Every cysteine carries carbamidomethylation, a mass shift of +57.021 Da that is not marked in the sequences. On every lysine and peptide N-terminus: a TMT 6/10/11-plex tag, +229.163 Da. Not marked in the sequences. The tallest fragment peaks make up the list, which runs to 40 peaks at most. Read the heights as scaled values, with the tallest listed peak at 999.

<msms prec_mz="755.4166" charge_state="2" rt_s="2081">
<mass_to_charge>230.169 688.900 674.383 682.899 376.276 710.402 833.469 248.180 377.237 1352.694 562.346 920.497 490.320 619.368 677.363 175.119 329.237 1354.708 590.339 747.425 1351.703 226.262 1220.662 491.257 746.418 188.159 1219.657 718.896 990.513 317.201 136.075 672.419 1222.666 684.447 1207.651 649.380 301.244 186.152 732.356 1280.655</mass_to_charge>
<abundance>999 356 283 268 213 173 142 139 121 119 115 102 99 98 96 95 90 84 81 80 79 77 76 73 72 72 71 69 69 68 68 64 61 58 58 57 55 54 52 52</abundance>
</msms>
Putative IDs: {"SSSVSPSSWK": "99%"}
Modifications: only the fixed ones; Calculated mass: 1508.8241 Da; Mass error: -3.6 ppm; Cleavages seen: 7 of 9
Fragment annotation: 230.169: cleaved tag; 317.201: b1; 376.276: y1; 491.257: b3; 562.346: y2; 590.339: b4; 649.380: y3; 677.363: b5; 746.418: precursor-H2O++; 833.469: y5; 920.497: y6

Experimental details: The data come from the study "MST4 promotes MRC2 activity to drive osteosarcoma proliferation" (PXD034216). Taxonomy: Homo sapiens. Conditions of this sample: strain: SaOS-2; material: osteosarcoma cells; tmt mix: MST4 overexpression and empty vector control, three replicates each. The digestion used trypsin. Run on Orbitrap Fusion, fragmented with HCD.